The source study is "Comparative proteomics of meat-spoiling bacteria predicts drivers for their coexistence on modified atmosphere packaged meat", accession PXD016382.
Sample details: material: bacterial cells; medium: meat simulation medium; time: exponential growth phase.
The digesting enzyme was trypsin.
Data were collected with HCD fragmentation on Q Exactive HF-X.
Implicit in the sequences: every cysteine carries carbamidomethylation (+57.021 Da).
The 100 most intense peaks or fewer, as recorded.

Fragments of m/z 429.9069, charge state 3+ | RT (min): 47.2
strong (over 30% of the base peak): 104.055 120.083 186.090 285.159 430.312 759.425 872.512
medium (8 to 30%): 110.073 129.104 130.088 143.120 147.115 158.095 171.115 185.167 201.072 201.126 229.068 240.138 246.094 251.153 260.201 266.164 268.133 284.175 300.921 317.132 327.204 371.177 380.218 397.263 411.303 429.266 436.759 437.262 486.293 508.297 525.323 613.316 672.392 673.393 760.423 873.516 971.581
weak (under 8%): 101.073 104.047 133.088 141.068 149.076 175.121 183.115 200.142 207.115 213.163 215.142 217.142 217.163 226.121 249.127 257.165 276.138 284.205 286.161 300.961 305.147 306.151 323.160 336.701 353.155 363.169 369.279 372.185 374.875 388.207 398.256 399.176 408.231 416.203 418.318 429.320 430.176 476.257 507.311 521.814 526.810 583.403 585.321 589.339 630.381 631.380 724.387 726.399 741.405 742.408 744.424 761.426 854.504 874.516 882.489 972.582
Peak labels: 147.12 y_1 +K, 284.18 y_2 +H, 397.26 y_3 +L, 525.32 y_4 +Q, 672.39 y_5 +F, 336.70 y_5++, 759.43 y_6 +S, 380.22 y_6++, 872.51 y_7 +I, 436.76 y_7++, 971.58 y_8 +V, 486.29 y_8++, 521.81 y_9++ +A, 246.09 b_2 +MN, 317.13 b_3 +A, 416.20 b_4 +V, 129.10 y_1-H2O, 130.09 y_1-NH3, 266.16 y_2-H2O, 507.31 y_4-H2O, 508.30 y_4-NH3, 854.50 y_7-H2O, 229.07 b_2-NH3, 399.18 b_4-NH3, 388.21 a_4, 143.12 internal-AV-CO, 158.10 internal-NA-CO, 171.12 internal-AV, 183.12 internal-IS-H2O, 185.17 internal-VI-CO, 186.09 internal-NA, 201.13 internal-IS, 213.16 internal-VI, 251.15 internal-LH, 276.14 internal-FQ, 285.16 internal-NAV, 363.17 internal-SFQ, 476.26 internal-ISFQ, 101.07 imm Q, 104.06 imm M, 110.07 imm H, 120.08 imm F, 286.16 internal-NAV isotope, 437.26 y_7++ isotope, 673.39 y_5 isotope, 760.42 y_6 isotope, 761.43 y_6 2nd isotope, 873.52 y_7 isotope, 874.52 y_7 2nd isotope, 972.58 y_8 isotope
Peptide: MNAVISFQLHK 0.99
Mods: none | Chemical formula: C58H94N16O15S | Error: +14.2 ppm | Matched intensity: 70% | Cleavages seen: 9 of 10 | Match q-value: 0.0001 | Observed mass: 1286.699 Da | Residues the ladder does not order: M1-N2